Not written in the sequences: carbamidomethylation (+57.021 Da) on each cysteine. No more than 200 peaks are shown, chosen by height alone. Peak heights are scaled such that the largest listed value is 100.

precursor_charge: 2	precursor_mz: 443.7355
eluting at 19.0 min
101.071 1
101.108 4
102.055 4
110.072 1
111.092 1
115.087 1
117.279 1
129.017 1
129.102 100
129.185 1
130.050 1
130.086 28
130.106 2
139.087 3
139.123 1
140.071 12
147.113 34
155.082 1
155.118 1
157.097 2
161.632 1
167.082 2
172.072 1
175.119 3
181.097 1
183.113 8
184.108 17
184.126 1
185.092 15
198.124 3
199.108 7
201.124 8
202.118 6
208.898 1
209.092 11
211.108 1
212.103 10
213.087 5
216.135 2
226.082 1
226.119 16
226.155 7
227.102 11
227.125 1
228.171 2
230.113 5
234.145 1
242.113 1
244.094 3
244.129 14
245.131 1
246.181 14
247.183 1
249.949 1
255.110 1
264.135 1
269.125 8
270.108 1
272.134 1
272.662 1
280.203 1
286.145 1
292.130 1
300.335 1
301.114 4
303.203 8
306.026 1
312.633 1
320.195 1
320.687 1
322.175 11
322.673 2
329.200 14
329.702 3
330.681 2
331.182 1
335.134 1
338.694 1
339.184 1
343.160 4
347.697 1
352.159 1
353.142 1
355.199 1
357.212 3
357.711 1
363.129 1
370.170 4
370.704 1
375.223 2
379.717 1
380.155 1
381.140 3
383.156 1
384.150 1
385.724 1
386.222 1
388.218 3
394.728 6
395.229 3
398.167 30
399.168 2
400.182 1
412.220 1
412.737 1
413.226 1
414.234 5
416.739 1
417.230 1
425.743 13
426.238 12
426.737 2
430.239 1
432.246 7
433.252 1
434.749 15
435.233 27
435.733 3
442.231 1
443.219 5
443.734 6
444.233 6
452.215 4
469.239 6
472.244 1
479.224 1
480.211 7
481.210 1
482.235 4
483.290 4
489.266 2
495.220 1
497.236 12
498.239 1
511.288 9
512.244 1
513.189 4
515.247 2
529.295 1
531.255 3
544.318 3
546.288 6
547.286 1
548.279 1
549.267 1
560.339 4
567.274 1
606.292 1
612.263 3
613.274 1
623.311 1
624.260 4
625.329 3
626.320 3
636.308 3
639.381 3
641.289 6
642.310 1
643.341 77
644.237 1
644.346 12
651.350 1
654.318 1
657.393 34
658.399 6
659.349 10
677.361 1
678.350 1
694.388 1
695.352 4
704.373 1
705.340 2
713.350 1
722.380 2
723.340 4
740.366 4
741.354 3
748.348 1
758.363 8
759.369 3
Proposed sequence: KDPGNEVK (99%)
Matched intensity: 50%; Order taken from the database: none
Peak assignments: a1 = 101.108, immonium E = 102.055, y1-H2O = 129.102, y1-NH3 = 130.086, y1 = 147.113, a2 = 216.135, b2-H2O = 226.119, b2-NH3 = 227.102, b2-H2O isotope = 227.125, y2-H2O = 228.171, b2 = 244.129, b2 isotope = 245.131, y2 = 246.181, y2 isotope = 247.183, internal PGN = 269.125, internal DPG = 270.108, internal GNE = 301.114, b6-NH3++ = 312.633, y6++ = 322.175, y6++ isotope = 322.673, internal NEV = 343.160, y3-H2O = 357.212, y3 = 375.223, internal DPGN = 384.150, internal PGNE = 398.167, internal PGNE isotope = 399.168, internal GNEV = 400.182, precursor++ = 443.734, precursor++ isotope = 444.233, y4-NH3 = 472.244, y4 = 489.266, b5-NH3 = 495.220, internal PGNEV = 497.236, internal PGNEV isotope = 498.239, b5 = 512.244, y5 = 546.288, y5 isotope = 547.286, b6-NH3 = 624.260, y6-H2O = 625.329, y6-NH3 = 626.320, b6 = 641.289, y6 = 643.341, y6 isotope = 644.346, y7 = 758.363, y7 isotope = 759.369

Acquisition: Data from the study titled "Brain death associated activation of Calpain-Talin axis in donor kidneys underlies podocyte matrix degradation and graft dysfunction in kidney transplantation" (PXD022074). Species sampled: Homo sapiens. Experimental condition: run type: fraction series; material: kidney cortex biopsy, pooled; fraction: gel slice 15. The proteins had been digested by trypsin. The mass spectrometer used for acquisition was Q Exactive HF.